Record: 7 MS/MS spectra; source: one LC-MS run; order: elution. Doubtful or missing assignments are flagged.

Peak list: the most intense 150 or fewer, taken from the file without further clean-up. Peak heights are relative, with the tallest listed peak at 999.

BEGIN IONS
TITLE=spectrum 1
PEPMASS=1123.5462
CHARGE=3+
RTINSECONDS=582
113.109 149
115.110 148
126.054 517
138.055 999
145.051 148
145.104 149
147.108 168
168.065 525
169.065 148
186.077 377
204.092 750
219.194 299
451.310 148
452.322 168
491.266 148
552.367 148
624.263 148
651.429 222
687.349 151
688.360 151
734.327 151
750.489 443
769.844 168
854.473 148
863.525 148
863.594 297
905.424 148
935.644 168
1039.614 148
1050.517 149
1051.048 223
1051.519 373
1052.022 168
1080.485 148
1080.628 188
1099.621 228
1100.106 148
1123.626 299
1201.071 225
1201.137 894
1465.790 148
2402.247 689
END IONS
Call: not identified
Measured neutral mass: 3367.617 Da

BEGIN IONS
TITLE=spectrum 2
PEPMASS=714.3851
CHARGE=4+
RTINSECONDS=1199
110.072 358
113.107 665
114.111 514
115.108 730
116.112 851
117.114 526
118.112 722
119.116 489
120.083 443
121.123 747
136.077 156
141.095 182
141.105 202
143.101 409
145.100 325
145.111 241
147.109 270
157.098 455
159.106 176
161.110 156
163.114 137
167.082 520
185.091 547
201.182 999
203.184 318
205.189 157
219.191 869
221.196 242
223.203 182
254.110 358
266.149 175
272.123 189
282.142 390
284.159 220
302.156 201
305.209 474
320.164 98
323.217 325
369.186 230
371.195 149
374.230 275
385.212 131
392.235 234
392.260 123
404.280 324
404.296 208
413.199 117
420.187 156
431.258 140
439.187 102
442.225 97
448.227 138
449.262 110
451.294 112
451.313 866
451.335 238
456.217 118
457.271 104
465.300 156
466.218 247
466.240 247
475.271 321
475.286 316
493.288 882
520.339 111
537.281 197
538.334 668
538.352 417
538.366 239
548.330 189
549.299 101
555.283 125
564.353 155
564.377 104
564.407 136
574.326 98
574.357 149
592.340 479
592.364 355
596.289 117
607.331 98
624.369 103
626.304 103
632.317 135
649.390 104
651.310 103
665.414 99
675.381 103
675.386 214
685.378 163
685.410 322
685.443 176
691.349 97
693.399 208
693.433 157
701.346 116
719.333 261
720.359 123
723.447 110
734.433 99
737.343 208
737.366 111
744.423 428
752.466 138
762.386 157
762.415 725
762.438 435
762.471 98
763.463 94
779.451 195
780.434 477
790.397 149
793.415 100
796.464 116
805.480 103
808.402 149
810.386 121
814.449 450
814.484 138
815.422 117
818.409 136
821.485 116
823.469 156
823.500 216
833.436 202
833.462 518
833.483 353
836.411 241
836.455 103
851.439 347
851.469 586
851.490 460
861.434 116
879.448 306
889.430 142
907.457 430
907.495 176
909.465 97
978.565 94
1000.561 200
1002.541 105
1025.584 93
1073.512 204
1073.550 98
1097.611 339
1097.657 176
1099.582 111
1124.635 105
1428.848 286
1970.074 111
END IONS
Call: [iTRAQ8plex]-STVTSAPPSPSPSSVAPSVEFSK[iTRAQ8plex], very strong
Error: -3.8 ppm; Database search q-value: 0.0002; Measured neutral mass: 2853.511 Da
Annotated peaks:
  451.313 y1
  538.352 y2
  685.410 y3
  814.449 y4
  457.271 y5²⁺
  1000.561 y6
  1097.611 y7
  549.299 y7²⁺
  1002.541 y17²⁺
  392.235 b1
  493.288 b2
  592.364 b3
  693.399 b4
  780.434 b5
  851.469 b6
  520.339 y2-H2O
  475.286 b2-H2O
  574.357 b3-H2O
  675.386 b4-H2O
  762.438 b5-H2O
  833.462 b6-H2O
  465.300 a2
  564.353 a3
  254.110 SPS-H2O internal
  266.149 APP internal
  272.123 SPS internal
  282.142 PPS internal
  284.159 PSV internal
  413.199 PSVE internal
  442.225 PSSVA internal
  305.209 cleaved tag
  113.107 tag reporter
  114.111 tag reporter
  115.108 tag reporter
  116.112 tag reporter
  117.114 tag reporter
  118.112 tag reporter
  119.116 tag reporter
  121.123 tag reporter

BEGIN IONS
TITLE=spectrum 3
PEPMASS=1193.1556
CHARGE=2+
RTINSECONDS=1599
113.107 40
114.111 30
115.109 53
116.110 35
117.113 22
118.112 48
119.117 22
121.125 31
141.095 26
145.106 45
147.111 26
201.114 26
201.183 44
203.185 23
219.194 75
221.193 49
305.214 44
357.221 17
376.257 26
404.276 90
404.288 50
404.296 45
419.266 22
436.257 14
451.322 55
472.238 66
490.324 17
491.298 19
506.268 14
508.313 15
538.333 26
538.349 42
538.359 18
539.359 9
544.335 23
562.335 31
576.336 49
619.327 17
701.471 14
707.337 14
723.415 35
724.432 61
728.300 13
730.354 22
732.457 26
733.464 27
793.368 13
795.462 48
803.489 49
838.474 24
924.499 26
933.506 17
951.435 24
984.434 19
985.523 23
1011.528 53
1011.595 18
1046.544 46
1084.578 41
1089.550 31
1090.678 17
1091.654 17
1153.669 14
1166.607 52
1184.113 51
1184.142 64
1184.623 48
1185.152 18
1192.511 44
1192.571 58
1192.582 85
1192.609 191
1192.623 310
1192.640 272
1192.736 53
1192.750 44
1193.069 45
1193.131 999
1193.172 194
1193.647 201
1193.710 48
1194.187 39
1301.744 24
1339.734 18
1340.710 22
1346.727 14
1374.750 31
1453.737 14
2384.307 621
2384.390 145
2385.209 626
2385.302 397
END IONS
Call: [iTRAQ8plex]-VSAGLAENQSLSEAWSK[iTRAQ8plex], very strong
Error: +7.1 ppm; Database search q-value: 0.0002; Measured neutral mass: 2384.297 Da
Annotated peaks:
  451.322 y1
  538.349 y2
  724.432 y3
  795.462 y4
  924.499 y5
  1011.528 y6
  1339.734 y9
  1453.737 y10
  404.276 b1
  732.457 b5
  803.489 b6
  1374.750 b11
  544.335 b3-H2O
  1184.142 parent-H2O²⁺
  305.214 cleaved tag
  113.107 tag reporter
  114.111 tag reporter
  115.109 tag reporter
  116.110 tag reporter
  117.113 tag reporter
  118.112 tag reporter
  119.117 tag reporter

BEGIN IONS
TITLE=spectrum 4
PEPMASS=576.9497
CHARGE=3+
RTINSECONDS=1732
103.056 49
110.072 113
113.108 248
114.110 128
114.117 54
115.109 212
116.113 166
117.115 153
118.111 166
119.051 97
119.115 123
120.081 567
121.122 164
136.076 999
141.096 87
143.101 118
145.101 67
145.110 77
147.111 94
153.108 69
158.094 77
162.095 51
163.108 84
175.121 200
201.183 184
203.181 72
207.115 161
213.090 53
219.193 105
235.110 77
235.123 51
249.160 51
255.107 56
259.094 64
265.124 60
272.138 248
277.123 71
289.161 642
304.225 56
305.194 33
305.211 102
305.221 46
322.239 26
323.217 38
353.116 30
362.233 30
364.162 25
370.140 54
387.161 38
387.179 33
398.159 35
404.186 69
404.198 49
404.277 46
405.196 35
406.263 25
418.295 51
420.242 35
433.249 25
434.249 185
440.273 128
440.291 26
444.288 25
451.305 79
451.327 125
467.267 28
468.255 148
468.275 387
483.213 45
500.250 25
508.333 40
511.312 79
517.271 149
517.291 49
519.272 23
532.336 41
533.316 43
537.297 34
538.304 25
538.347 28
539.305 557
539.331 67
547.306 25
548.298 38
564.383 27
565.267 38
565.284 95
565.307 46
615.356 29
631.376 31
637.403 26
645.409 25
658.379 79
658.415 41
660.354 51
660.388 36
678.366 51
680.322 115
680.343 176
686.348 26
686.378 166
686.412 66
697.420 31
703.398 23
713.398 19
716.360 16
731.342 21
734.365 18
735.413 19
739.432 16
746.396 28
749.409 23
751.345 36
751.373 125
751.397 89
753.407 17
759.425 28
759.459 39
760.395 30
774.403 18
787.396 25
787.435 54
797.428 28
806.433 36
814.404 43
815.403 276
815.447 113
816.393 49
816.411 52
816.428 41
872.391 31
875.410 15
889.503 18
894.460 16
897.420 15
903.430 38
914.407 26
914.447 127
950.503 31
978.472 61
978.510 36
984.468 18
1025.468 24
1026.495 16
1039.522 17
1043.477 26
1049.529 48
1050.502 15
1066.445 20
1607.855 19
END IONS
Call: unassigned
Measured neutral mass: 1727.827 Da

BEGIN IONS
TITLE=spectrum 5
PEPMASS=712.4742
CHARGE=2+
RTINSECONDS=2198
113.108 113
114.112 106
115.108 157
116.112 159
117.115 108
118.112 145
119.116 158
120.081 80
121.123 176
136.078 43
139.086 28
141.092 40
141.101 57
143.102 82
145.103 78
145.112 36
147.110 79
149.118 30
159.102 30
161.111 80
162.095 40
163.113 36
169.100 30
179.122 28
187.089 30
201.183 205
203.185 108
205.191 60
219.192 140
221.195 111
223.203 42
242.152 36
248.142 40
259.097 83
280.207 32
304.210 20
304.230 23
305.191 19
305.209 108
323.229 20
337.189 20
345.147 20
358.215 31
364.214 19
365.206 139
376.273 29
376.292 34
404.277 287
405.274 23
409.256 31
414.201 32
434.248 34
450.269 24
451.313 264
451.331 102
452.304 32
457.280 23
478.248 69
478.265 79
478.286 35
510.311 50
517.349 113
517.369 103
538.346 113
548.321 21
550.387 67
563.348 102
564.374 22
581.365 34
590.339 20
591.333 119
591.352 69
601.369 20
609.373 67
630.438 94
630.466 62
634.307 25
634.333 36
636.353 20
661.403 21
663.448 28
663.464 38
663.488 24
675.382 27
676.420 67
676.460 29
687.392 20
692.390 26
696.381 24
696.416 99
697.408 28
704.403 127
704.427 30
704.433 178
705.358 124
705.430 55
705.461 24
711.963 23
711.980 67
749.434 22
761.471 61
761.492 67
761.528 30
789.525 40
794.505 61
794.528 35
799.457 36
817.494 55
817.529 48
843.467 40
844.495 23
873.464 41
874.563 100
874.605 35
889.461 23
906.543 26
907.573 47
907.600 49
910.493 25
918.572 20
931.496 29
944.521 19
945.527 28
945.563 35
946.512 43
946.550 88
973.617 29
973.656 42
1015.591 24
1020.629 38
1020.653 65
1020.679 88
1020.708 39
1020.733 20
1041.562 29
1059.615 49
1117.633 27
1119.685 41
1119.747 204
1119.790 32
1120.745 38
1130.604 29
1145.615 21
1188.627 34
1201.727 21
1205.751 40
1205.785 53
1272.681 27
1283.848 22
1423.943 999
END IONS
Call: [iTRAQ8plex]-VIIMLVK[iTRAQ8plex], moderate
Measured neutral mass: 1422.934 Da
Annotated peaks:
  451.313 y1
  550.387 y2
  663.464 y3
  794.505 y4
  907.600 y5
  1020.679 y6
  404.277 b1
  517.369 b2
  630.438 b3
  761.492 b4
  874.563 b5
  973.656 b6
  376.292 a1
  1423.943 parent
  305.209 cleaved tag
  113.108 tag reporter
  114.112 tag reporter
  115.108 tag reporter
  116.112 tag reporter
  117.115 tag reporter
  118.112 tag reporter
  119.116 tag reporter
  121.123 tag reporter

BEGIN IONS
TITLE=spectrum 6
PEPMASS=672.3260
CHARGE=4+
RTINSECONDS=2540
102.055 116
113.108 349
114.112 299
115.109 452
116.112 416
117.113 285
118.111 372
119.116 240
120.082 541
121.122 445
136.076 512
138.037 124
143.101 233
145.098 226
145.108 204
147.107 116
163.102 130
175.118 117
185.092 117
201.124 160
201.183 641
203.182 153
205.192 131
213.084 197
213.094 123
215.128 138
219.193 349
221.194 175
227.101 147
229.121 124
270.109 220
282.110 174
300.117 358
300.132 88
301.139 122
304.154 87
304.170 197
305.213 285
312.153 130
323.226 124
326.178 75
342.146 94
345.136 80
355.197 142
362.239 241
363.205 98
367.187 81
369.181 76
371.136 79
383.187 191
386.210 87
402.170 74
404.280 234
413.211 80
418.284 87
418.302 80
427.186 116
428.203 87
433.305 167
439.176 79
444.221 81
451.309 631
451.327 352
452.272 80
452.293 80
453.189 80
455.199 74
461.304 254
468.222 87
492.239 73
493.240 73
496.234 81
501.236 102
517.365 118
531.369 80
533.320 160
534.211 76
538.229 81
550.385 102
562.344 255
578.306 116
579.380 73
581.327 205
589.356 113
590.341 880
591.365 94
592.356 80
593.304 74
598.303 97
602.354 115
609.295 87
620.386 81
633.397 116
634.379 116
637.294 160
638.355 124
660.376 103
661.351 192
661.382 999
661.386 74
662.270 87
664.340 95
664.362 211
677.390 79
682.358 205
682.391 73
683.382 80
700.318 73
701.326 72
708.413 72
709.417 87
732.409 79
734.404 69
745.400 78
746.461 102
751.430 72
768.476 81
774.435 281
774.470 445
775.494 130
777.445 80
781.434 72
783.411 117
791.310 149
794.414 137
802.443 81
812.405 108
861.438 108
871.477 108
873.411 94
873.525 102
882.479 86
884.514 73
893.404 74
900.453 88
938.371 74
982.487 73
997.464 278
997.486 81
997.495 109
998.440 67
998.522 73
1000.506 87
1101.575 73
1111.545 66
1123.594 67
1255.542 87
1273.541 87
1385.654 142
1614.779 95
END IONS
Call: unassigned
Measured neutral mass: 2685.275 Da

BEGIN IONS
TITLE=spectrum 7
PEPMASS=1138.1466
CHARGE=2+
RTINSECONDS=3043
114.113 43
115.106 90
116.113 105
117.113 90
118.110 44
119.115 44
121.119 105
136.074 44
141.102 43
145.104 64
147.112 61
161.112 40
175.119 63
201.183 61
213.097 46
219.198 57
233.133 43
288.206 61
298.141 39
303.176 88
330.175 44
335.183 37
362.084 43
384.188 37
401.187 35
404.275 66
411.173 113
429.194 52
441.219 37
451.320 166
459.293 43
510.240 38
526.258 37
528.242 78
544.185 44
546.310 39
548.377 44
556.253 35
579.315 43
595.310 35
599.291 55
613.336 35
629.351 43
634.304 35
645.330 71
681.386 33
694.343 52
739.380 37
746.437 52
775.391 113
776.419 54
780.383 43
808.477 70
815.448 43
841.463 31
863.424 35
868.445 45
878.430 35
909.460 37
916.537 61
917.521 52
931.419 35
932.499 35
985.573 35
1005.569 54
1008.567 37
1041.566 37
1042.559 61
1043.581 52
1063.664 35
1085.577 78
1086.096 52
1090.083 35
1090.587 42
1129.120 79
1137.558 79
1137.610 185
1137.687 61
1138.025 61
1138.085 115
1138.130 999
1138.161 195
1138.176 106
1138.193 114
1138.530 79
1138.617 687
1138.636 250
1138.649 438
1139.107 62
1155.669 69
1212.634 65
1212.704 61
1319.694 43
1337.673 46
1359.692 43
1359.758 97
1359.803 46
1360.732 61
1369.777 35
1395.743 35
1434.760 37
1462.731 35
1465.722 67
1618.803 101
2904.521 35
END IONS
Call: no peptide assigned
Measured neutral mass: 2274.279 Da

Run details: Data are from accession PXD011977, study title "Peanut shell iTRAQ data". Sample: Arachis hypogaea. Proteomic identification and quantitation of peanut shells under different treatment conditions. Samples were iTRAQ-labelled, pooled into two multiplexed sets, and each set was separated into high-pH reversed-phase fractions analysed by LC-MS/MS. The sample: run type: fraction series; material: shell; extract: high-pH reversed-phase peptide fraction; itraq channels: mixed treatment conditions. Proteins were proteolysed with trypsin. The measurements were made on TripleTOF 5600.